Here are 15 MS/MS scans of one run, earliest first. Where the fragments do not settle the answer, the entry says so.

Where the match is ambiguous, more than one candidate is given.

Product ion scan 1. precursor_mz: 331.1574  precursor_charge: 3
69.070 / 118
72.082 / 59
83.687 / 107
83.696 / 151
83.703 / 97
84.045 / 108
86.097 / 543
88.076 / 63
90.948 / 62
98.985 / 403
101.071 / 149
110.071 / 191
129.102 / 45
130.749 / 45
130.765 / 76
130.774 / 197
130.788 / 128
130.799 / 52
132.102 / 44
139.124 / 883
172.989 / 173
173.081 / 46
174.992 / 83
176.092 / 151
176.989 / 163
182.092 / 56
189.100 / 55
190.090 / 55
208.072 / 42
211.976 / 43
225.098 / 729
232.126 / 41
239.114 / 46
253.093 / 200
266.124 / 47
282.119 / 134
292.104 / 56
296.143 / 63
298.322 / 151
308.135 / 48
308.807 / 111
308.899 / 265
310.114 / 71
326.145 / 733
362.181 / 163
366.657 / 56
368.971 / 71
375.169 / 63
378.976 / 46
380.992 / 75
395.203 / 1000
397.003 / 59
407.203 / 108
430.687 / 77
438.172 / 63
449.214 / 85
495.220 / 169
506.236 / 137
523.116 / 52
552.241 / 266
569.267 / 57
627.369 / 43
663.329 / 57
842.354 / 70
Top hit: SHTPGDHQI (confident, 99%)
Protein's organism: Homo sapiens
Measured neutral mass: 990.450 Da
Peak labels: {"84.045": "Q-NH3 immonium", "86.097": "L/I immonium", "101.071": "Q immonium", "110.071": "H immonium", "132.102": "y1", "225.098": "b2", "308.135": "b3-H2O", "310.114": "internal GDH", "326.145": "b3", "366.657": "b7++", "430.687": "b8++", "438.172": "internal GDHQ", "495.220": "y4-NH3", "552.241": "y5-NH3", "569.267": "y5", "842.354": "b8-H2O"}

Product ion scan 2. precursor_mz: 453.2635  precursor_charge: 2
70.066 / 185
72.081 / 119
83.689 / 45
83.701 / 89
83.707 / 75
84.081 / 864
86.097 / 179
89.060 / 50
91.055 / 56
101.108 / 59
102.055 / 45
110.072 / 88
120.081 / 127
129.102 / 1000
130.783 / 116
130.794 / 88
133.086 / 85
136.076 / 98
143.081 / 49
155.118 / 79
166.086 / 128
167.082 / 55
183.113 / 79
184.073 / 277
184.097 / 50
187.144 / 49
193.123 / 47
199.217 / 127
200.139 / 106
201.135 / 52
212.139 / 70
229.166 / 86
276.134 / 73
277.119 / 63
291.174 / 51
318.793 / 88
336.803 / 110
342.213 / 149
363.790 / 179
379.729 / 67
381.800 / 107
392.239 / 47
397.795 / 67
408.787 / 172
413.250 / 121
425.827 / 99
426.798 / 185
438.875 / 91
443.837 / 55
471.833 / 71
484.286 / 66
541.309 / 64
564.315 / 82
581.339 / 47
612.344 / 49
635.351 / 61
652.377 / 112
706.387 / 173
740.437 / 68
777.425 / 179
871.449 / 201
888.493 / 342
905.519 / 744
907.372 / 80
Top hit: KAAAKAAQF (probable, 85%); alternatively KAAQKAAAF (unlikely, 5%)
More than one sequence is compatible with the scan.
Protein's organism: Homo sapiens
Measured neutral mass: 904.512 Da
Peak labels under the best match: {"84.081": "K-NH3 immonium", "101.108": "a1", "120.081": "F immonium", "166.086": "y1", "183.113": "b2-NH3", "200.139": "b2", "276.134": "y2-H2O", "277.119": "y2-NH3", "342.213": "b4", "564.315": "y5", "635.351": "y6", "706.387": "y7", "740.437": "b8", "777.425": "y8", "905.519": "parent"}

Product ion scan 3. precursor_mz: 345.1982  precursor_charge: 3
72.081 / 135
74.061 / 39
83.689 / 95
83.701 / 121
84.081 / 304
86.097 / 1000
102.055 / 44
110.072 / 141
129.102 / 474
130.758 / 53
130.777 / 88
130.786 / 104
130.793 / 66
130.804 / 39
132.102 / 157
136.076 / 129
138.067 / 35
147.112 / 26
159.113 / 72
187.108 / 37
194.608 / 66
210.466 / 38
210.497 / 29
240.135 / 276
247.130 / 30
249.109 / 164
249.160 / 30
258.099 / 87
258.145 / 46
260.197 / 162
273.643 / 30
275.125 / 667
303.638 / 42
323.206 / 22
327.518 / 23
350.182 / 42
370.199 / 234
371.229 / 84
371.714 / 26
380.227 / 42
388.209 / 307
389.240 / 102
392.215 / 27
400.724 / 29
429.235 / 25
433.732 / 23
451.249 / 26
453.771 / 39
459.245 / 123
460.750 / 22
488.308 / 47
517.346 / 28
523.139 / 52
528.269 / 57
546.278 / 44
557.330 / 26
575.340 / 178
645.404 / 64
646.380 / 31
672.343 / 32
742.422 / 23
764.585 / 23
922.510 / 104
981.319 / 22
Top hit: HHIASVEKL (confident, 99%)
Protein's organism: Homo sapiens
Measured neutral mass: 1032.573 Da
Peak labels: {"72.081": "V immonium", "84.081": "K-NH3 immonium", "86.097": "L/I immonium", "102.055": "E immonium", "110.072": "H immonium", "132.102": "y1", "138.067": "b2++", "159.113": "internal SV-CO", "187.108": "internal SV", "194.608": "b3++", "240.135": "internal EK-H2O", "247.130": "a2", "258.145": "internal EK", "260.197": "y2", "273.643": "b5++", "275.125": "b2", "370.199": "b3-H2O", "371.229": "y3-H2O", "388.209": "b3", "389.240": "y3", "459.245": "b4", "488.308": "y4", "528.269": "b5-H2O", "546.278": "b5", "557.330": "y5-H2O", "575.340": "y5", "646.380": "y6"}

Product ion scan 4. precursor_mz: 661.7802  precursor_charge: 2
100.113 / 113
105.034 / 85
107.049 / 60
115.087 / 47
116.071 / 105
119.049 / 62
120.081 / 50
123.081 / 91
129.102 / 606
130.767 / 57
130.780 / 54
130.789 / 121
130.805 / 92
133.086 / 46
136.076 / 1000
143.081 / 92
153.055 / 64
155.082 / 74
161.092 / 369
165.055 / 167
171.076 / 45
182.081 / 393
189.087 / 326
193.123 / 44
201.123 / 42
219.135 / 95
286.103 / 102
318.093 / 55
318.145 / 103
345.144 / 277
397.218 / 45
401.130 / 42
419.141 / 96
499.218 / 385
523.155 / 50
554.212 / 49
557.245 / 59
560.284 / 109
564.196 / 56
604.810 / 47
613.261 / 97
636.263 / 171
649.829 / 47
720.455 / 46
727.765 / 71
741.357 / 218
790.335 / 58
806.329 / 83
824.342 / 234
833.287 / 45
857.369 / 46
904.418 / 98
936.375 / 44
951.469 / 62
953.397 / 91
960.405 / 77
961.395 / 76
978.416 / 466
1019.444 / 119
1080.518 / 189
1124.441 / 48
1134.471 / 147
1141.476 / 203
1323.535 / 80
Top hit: TSDDYKNPGYY (confident, 99%)
Measured neutral mass: 1321.546 Da
Peak labels: {"136.076": "Y immonium", "155.082": "internal PG", "161.092": "a2", "171.076": "b2-H2O", "182.081": "y1", "189.087": "b2", "286.103": "b3-H2O", "318.093": "internal SDD", "318.145": "internal PGY", "345.144": "y2", "397.218": "internal KNPG", "401.130": "b4-H2O", "419.141": "b4", "499.218": "y4", "564.196": "b5-H2O", "613.261": "y5", "741.357": "y6", "806.329": "b7-H2O", "824.342": "b7", "904.418": "y7", "960.405": "b9-H2O", "961.395": "b9-NH3", "978.416": "b9", "1019.444": "y8", "1134.471": "y9", "1141.476": "b10"}

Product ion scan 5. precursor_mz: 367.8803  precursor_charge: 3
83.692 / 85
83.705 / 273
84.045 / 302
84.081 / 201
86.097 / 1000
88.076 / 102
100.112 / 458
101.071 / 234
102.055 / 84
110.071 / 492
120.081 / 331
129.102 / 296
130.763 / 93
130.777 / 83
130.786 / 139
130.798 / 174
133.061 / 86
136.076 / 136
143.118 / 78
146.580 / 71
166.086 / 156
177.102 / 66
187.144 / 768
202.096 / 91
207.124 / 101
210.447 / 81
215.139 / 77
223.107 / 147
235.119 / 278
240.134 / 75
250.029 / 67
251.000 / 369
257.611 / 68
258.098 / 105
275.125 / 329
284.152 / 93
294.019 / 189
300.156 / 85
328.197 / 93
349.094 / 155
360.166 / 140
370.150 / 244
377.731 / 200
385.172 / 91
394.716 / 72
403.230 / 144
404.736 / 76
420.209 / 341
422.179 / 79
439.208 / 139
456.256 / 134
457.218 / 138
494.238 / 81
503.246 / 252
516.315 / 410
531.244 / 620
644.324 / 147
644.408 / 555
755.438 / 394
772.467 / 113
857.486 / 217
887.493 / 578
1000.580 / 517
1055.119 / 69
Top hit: TLDQKIERV (likely, 80%); alternatively TIDQKIVER (unlikely, 20%)
More than one sequence is compatible with the scan.
Measured neutral mass: 1100.619 Da
Peak labels under the best match: {"84.045": "E-H2O immonium", "84.081": "K-NH3 immonium", "86.097": "L/I immonium", "101.071": "Q immonium", "102.055": "E immonium", "187.144": "a2", "215.139": "b2", "377.731": "y6-H2O++", "403.230": "y3", "516.315": "y4", "644.408": "y5", "755.438": "y6-NH3", "772.467": "y6", "887.493": "y7", "1000.580": "y8"}
Probable co-eluting peptide: HHQQLPHGF (3+, m/z 367.52): y1 166.086, y2 223.107, b2 275.125, y3 360.166, y4 457.218, b4 531.244, b5 644.324

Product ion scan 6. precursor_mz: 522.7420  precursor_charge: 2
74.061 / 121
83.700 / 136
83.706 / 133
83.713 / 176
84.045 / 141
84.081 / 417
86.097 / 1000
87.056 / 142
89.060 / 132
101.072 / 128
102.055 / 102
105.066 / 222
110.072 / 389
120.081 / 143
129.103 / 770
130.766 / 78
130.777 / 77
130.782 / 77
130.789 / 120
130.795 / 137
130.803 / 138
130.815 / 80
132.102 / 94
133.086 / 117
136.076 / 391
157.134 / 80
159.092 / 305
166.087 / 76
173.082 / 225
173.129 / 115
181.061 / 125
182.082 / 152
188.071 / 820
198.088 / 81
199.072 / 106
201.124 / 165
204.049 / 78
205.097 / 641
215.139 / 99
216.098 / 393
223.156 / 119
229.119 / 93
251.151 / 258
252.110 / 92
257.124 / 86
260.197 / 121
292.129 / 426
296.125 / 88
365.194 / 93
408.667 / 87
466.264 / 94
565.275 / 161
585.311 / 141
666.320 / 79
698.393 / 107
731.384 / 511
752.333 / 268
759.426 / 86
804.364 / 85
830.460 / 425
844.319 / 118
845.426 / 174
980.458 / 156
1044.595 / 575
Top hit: LHNAETSSW (confident, 99%)
Protein's organism: Homo sapiens
Measured neutral mass: 1043.469 Da
Peak labels: {"74.061": "T immonium", "84.045": "E-H2O immonium", "86.097": "L/I immonium", "87.056": "N immonium", "102.055": "E immonium", "110.072": "H immonium", "159.092": "W immonium", "205.097": "y1", "223.156": "a2", "251.151": "b2", "292.129": "y2", "365.194": "b3", "565.275": "b5", "666.320": "b6"}

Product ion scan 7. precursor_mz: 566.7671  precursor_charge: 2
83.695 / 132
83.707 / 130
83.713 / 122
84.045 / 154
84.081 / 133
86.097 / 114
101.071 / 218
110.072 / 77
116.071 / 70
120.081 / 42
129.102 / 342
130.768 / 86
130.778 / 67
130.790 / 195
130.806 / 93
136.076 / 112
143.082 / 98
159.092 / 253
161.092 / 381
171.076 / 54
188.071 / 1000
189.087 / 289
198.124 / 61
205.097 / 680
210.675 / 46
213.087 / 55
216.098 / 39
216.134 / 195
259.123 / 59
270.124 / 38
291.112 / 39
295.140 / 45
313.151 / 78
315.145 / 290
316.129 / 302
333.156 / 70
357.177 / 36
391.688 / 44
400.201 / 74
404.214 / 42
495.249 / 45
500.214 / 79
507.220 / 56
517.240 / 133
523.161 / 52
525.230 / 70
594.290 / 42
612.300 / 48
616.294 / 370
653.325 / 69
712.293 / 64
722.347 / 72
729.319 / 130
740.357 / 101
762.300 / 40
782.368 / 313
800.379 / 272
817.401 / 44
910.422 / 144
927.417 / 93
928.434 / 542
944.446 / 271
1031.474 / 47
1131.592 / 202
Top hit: TSSKPDPSQW (confident, 99%)
Protein's organism: Homo sapiens
Measured neutral mass: 1131.520 Da
Peak labels: {"84.045": "Q-NH3 immonium", "84.081": "K-NH3 immonium", "101.071": "Q immonium", "159.092": "W immonium", "161.092": "a2", "171.076": "b2-H2O", "189.087": "b2", "198.124": "internal SK-H2O", "205.097": "y1", "213.087": "internal PD", "216.098": "internal SQ", "216.134": "internal SK", "295.140": "internal PSQ-H2O", "313.151": "internal PSQ", "315.145": "y2-H2O", "316.129": "y2-NH3", "333.156": "y2", "357.177": "b7++", "391.688": "b8-H2O++", "404.214": "b4", "500.214": "y4-NH3", "517.240": "y4", "525.230": "internal PDPSQ", "616.294": "b6", "712.293": "y6-NH3", "729.319": "y6", "782.368": "b8-H2O", "800.379": "b8", "910.422": "b9-H2O", "927.417": "y8-NH3", "928.434": "b9", "944.446": "y8", "1031.474": "y9"}

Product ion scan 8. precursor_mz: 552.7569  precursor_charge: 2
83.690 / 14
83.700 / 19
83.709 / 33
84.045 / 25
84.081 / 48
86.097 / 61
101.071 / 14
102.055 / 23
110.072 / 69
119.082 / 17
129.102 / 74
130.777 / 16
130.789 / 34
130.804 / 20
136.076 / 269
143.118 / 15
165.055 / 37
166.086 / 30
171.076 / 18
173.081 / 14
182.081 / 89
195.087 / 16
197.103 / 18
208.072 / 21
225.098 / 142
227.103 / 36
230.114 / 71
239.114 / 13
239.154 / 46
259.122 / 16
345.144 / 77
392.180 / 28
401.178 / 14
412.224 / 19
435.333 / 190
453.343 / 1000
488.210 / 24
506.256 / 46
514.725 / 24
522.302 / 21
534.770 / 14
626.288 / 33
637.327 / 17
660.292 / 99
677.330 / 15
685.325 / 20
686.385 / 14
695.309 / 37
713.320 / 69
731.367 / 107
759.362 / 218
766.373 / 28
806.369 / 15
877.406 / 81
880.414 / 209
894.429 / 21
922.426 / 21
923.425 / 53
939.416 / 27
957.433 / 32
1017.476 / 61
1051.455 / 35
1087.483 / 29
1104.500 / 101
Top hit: SHNEDTVRF (confident, 99%)
Protein's organism: Homo sapiens
Measured neutral mass: 1103.499 Da
Peak labels: {"84.045": "E-H2O immonium", "102.055": "E immonium", "110.072": "H immonium", "166.086": "y1", "197.103": "a2", "225.098": "b2", "522.302": "y4", "637.327": "y5", "766.373": "y6", "880.414": "y7", "1017.476": "y8", "1104.500": "parent"}
Probable co-eluting peptide: ERDPQSPEF (2+, m/z 552.75): y3 392.180, b3 401.178, b5 626.288, b6 713.320, b8 939.416

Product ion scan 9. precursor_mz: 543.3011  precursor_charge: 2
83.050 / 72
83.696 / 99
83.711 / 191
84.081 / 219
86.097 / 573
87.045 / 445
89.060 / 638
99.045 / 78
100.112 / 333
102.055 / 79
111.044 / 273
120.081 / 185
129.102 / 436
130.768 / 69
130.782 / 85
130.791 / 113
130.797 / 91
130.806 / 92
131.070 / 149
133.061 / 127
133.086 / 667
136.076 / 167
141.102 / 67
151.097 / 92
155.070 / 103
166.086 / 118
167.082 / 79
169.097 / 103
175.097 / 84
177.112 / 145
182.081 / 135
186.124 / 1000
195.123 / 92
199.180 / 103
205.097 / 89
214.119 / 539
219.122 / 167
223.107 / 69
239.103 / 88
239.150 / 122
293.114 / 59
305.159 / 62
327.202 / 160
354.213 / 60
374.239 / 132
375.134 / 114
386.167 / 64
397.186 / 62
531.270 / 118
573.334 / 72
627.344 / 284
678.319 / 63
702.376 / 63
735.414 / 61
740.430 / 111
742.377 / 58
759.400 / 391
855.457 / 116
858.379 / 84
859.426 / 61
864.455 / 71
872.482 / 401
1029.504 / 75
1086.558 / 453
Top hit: NVLGEAQKLN (confident, 99%)
Protein's organism: Staphylococcus aureus
Measured neutral mass: 1084.588 Da
Peak labels: {"84.081": "K-NH3 immonium", "86.097": "L/I immonium", "102.055": "E immonium", "133.061": "y1", "186.124": "a2", "214.119": "b2", "327.202": "b3", "374.239": "y3", "386.167": "internal GEAQ", "573.334": "y5", "702.376": "y6", "742.377": "y7-NH3", "759.400": "y7", "855.457": "y8-NH3", "872.482": "y8"}

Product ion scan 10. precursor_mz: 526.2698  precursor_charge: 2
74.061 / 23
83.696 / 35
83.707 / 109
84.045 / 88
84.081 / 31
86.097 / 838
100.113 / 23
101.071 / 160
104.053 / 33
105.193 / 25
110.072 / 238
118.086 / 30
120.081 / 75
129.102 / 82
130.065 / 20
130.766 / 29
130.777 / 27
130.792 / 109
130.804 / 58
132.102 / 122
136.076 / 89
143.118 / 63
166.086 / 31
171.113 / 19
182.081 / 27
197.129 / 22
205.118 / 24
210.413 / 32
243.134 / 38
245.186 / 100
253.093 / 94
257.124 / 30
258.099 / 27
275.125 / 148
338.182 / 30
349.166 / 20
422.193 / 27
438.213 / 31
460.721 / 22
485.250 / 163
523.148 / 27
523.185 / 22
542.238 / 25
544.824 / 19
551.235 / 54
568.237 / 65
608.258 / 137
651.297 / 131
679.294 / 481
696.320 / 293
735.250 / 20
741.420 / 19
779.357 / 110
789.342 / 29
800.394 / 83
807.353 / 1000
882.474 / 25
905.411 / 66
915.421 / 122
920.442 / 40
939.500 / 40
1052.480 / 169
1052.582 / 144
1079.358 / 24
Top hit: HHFEGAQIL (confident, 99%)
Protein's organism: Homo sapiens
Measured neutral mass: 1050.525 Da
Peak labels: {"84.045": "E-H2O immonium", "86.097": "L/I immonium", "101.071": "Q immonium", "110.072": "H immonium", "120.081": "F immonium", "132.102": "y1", "245.186": "y2", "257.124": "internal GAQ", "275.125": "b2", "422.193": "b3", "460.721": "b8++", "551.235": "b4", "608.258": "b5", "651.297": "a6", "679.294": "b6", "779.357": "a7", "789.342": "b7-H2O", "807.353": "b7", "920.442": "b8"}

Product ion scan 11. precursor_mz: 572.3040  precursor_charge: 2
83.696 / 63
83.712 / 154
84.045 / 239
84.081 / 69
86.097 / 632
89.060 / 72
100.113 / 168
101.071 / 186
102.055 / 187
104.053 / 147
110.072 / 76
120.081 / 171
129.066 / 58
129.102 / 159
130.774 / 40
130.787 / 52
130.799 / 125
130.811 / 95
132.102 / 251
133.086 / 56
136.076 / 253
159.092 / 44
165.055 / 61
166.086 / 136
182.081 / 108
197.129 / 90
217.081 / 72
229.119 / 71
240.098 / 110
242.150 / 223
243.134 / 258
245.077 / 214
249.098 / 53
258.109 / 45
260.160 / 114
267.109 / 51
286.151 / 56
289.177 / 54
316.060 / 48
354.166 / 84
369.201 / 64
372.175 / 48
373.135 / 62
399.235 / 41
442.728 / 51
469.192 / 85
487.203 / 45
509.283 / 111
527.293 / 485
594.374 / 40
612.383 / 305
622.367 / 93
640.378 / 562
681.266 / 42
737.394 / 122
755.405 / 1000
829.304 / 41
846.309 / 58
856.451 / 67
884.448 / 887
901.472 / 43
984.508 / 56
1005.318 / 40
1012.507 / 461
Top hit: ERLQIDEQL (confident, 99%)
Measured neutral mass: 1142.593 Da
Peak labels: {"84.045": "E-H2O immonium", "86.097": "L/I immonium", "101.071": "Q immonium", "102.055": "a1", "132.102": "y1", "217.081": "internal DE-CO", "229.119": "internal ID", "240.098": "internal EQ-H2O", "242.150": "y2-H2O", "243.134": "y2-NH3", "245.077": "internal DE", "258.109": "internal EQ", "260.160": "y2", "286.151": "b2", "369.201": "b6-H2O++", "372.175": "y3-NH3", "373.135": "internal DEQ", "399.235": "b3", "442.728": "b7++", "487.203": "y4-NH3", "509.283": "b4-H2O", "527.293": "b4", "612.383": "a5", "622.367": "b5-H2O", "640.378": "b5", "737.394": "b6-H2O", "755.405": "b6", "856.451": "a7", "884.448": "b7", "984.508": "a8", "1012.507": "b8"}

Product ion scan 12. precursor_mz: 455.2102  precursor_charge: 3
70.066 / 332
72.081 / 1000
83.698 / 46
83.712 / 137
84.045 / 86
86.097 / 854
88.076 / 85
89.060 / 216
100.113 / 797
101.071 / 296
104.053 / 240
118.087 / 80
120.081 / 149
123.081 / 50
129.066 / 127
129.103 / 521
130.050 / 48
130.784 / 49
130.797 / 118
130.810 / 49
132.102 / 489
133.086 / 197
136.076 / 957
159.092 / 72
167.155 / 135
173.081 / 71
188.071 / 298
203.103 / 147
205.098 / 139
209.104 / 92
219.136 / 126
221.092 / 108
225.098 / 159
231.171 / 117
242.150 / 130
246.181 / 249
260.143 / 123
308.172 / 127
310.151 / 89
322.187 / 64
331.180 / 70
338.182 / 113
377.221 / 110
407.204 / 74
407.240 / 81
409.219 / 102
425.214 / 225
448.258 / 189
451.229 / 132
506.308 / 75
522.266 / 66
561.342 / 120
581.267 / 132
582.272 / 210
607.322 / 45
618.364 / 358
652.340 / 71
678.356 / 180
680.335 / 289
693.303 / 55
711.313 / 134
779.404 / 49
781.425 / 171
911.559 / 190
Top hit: SHLSPMEMERF (confident, 99%)
Protein's organism: Homo sapiens
Measured neutral mass: 1362.609 Da
Peak labels: {"70.066": "P immonium", "84.045": "E-H2O immonium", "86.097": "L/I immonium", "104.053": "M immonium", "120.081": "F immonium", "225.098": "b2", "322.187": "y2", "338.182": "b3", "407.204": "b4-H2O", "425.214": "b4", "451.229": "y3", "522.266": "b5", "582.272": "y4", "693.303": "y5-H2O", "711.313": "y5"}
Probable co-eluting peptide: GAYGLAMKV (2+, m/z 455.25): y1 118.087, b2 129.066, y2 246.181, y3 377.221, y4 448.258, y5 561.342, y6 618.364, y7 781.425

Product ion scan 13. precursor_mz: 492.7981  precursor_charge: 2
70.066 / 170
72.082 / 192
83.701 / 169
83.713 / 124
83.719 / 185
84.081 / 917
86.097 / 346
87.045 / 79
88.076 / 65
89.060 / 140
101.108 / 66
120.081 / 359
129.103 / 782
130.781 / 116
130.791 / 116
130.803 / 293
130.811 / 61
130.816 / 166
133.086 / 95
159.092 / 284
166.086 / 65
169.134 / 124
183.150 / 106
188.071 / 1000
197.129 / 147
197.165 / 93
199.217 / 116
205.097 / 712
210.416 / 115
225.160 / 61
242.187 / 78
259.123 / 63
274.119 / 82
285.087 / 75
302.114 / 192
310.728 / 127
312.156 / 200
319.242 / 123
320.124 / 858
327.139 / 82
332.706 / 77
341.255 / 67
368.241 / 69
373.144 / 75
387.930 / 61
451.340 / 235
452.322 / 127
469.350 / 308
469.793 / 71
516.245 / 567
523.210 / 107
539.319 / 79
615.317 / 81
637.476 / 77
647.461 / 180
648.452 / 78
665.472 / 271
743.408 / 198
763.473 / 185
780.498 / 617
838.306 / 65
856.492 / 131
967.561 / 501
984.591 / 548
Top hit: KIKVPVDW (confident, 99%)
Protein's organism: Homo sapiens
Measured neutral mass: 983.582 Da
Peak labels: {"70.066": "P immonium", "72.082": "V immonium", "84.081": "K-NH3 immonium", "86.097": "L/I immonium", "101.108": "a1", "159.092": "W immonium", "169.134": "internal VP-CO", "197.129": "internal VP", "205.097": "y1", "225.160": "b2-NH3", "242.187": "b2", "302.114": "y2-H2O", "312.156": "internal PVD", "320.124": "y2", "341.255": "internal IKV", "451.340": "b4-H2O", "452.322": "b4-NH3", "469.350": "b4", "516.245": "y4", "615.317": "y5", "637.476": "a6", "647.461": "b6-H2O", "665.472": "b6", "743.408": "y6", "763.473": "b7-NH3", "780.498": "b7", "856.492": "y7", "984.591": "parent"}

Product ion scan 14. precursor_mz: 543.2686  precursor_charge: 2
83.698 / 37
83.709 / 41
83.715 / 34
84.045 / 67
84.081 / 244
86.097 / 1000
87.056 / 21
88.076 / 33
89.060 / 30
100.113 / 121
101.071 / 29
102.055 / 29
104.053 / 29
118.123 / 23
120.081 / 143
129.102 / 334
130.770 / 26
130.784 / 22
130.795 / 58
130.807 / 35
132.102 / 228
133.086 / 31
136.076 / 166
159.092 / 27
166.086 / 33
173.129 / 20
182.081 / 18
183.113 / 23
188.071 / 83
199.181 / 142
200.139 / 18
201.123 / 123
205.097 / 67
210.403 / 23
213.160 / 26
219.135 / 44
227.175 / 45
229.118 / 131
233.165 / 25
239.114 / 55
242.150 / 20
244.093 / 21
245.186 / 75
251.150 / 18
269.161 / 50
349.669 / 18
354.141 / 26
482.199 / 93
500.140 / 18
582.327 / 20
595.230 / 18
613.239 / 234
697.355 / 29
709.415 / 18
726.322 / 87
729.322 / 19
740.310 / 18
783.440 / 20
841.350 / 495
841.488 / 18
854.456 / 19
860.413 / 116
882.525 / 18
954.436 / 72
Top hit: THDQMIDLL (confident, 98%)
Protein's organism: Homo sapiens
Measured neutral mass: 1084.523 Da
Peak labels: {"84.045": "Q-NH3 immonium", "86.097": "L/I immonium", "101.071": "Q immonium", "104.053": "M immonium", "132.102": "y1", "201.123": "internal ID-CO", "227.175": "y2-H2O", "229.118": "internal ID", "239.114": "b2", "244.093": "internal DQ", "245.186": "y2", "354.141": "b3", "482.199": "b4", "595.230": "b5-H2O", "613.239": "b5", "726.322": "b6", "841.350": "b7", "954.436": "b8"}

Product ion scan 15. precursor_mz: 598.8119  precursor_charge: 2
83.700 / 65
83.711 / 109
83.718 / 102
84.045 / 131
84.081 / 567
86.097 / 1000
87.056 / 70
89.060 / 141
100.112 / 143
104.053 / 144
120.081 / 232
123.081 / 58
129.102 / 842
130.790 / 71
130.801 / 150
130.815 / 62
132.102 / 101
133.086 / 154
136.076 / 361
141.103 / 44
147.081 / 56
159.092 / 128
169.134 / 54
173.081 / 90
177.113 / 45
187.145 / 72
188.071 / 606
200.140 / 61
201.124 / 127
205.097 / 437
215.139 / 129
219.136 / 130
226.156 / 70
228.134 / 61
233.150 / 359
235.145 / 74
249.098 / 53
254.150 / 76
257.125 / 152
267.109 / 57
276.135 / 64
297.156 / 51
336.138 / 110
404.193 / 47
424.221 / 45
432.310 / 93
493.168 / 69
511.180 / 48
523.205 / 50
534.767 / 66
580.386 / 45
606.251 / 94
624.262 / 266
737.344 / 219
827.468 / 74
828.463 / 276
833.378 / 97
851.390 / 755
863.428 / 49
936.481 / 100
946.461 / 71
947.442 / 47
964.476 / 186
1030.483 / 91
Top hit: EHEDLLNITL (confident, 99%)
Protein's organism: Homo sapiens
Measured neutral mass: 1195.609 Da
Peak labels: {"84.045": "E-H2O immonium", "86.097": "L/I immonium", "87.056": "N immonium", "132.102": "y1", "215.139": "y2-H2O", "233.150": "y2", "249.098": "b2-H2O", "267.109": "b2", "493.168": "b4-H2O", "511.180": "b4", "606.251": "b5-H2O", "624.262": "b5", "737.344": "b6", "833.378": "b7-H2O", "851.390": "b7", "936.481": "a8", "946.461": "b8-H2O", "947.442": "b8-NH3", "964.476": "b8"}

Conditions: Sample source (organism): Homo sapiens. Sample details: material: lung tumor tissue; clinical group: non-small cell lung carcinoma; extract: MHC class I immunoprecipitation (W6/32), eluted peptides. Enzyme field: none; sample not digested. Which instrument? orbitrap.